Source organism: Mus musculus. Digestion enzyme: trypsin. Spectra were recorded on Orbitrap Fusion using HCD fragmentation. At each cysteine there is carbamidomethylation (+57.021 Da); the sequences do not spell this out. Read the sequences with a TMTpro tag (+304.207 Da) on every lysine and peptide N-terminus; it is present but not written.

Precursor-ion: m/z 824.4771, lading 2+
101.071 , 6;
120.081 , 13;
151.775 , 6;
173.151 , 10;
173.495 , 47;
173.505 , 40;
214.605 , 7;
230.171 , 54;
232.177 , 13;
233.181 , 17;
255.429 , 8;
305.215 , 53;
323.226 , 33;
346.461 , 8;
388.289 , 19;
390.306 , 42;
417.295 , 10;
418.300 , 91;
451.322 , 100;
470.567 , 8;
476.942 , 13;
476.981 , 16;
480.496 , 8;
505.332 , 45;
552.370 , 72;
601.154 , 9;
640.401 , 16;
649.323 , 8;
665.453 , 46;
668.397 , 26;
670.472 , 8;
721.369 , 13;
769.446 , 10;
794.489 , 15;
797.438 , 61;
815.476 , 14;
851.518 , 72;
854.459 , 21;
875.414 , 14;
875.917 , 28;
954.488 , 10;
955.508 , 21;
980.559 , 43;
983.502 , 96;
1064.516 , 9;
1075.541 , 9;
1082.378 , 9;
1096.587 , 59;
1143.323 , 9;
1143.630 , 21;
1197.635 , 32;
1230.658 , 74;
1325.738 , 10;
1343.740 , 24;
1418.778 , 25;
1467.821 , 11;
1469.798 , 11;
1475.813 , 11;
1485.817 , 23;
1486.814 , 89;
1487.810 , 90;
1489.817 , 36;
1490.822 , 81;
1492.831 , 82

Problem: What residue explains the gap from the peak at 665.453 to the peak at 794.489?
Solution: The residue matching the gap of 129.036 is glutamate (E), residue mass 129.043.

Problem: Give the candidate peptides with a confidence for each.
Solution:
  LSYEGELTK (secure, 99%)

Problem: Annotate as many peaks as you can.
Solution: 305.22 is tag ion, 390.31 is a1, 418.30 is b1, 451.32 is y1, 505.33 is b2, 552.37 is y2, 640.40 is a3, 665.45 is y3, 668.40 is b3, 769.45 is a4, 794.49 is y4, 797.44 is b4, 815.48 is precursor-H2O(2+), 851.52 is y5, 854.46 is b5, 955.51 is a6, 980.56 is y6, 983.50 is b6, 1096.59 is b7, 1143.63 is y7, 1197.64 is b8, 1230.66 is y8

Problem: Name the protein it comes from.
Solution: Pigment epithelium-derived factor (SERPINF1, Q95121, Bos taurus), residues 317 to 325.

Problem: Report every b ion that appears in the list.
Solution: b1, b2, b3, b4, b5, b6, b7 and b8.

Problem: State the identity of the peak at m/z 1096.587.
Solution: The peak at m/z 1096.587 is b7: the first 7 residues (LSYEGEL), charge 1+.

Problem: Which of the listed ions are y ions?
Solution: y1, y2, y3, y4, y5, y6, y7 and y8.